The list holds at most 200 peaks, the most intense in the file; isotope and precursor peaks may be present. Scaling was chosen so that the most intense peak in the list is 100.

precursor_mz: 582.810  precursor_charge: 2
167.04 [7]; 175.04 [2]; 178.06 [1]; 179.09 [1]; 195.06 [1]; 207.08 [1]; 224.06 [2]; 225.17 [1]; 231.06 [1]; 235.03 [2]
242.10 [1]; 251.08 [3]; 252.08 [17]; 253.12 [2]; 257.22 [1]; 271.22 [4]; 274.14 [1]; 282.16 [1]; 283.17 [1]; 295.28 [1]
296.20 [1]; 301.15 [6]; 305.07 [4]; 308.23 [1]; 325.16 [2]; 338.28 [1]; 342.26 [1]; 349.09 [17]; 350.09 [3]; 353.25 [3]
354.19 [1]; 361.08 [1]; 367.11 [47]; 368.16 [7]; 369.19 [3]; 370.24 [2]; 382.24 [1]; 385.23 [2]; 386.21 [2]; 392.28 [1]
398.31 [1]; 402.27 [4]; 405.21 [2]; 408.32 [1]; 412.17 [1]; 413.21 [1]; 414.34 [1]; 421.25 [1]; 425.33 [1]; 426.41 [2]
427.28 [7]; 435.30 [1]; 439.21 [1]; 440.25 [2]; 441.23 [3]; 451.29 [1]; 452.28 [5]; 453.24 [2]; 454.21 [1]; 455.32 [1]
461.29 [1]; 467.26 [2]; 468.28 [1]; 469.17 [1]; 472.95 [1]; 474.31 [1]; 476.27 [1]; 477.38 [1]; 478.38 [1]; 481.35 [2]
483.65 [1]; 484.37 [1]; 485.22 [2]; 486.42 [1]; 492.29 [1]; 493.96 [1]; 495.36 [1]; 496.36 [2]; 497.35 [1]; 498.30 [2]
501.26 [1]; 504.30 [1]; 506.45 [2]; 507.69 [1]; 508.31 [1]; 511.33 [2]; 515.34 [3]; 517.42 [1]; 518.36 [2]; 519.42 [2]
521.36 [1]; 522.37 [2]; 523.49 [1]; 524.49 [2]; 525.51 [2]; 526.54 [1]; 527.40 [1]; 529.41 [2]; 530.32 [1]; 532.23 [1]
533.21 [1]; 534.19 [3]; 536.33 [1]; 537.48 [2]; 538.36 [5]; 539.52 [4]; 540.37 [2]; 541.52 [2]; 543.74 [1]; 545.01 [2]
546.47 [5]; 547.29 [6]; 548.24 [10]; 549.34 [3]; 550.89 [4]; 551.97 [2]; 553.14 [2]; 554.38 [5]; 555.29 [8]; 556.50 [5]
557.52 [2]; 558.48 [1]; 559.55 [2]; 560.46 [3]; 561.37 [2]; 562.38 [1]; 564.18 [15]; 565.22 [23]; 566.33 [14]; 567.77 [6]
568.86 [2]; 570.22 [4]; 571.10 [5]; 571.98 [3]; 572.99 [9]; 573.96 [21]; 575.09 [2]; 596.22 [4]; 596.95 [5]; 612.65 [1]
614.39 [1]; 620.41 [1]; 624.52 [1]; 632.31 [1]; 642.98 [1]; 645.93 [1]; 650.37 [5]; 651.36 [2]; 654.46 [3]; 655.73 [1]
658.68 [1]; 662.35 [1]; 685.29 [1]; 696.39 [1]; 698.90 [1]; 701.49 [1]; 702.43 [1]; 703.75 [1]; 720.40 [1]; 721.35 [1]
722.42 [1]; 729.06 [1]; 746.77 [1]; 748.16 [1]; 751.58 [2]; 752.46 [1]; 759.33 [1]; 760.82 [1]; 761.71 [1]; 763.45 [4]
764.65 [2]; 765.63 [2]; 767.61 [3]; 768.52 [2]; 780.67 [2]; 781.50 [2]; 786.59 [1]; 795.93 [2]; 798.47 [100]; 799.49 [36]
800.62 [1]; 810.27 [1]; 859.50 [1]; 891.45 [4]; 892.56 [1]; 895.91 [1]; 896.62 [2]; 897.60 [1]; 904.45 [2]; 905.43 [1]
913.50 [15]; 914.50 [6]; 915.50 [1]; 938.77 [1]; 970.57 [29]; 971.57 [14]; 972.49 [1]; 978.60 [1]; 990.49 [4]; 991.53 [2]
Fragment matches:
  175.04 y1 +R
  402.27 y3 +QV
  515.34 y4 +L
  798.47 y7 +PSV
  913.50 y8 +D
  970.57 y9 +G
  252.08 b2 +H(cam)G
  367.11 b3 +D
  650.37 b6 +PSV
  763.45 b7 +L
  891.45 b8 +Q
  990.49 b9 +V
  349.09 b3-H2O
  167.04 a1
  224.06 a2
  573.96 precursor-H2O++
  350.09 b3-H2O M+1
  368.16 b3 M+1
  651.36 b6 M+1
  799.49 y7 M+1
  892.56 b8 M+1
  914.50 y8 M+1
  971.57 y9 M+1
  991.53 b9 M+1
Peptide: H(cam)GDPSVLQVR (weak, 60%); alternatively (cam)-HGDPSVLQVR (very weak, 30%)
The doubt is over which residue is modified.

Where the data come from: Species: Mycobacterium tuberculosis variant bovis BCG. Conditions of this sample: strain: BCG; material: membrane vesicles; extract: SDS-PAGE in-gel tryptic digest. Peptides were generated by digestion with trypsin. Note that the instrument was LTQ Orbitrap Velos Pro. MS2 resolution: low (0.5 m/z tolerance).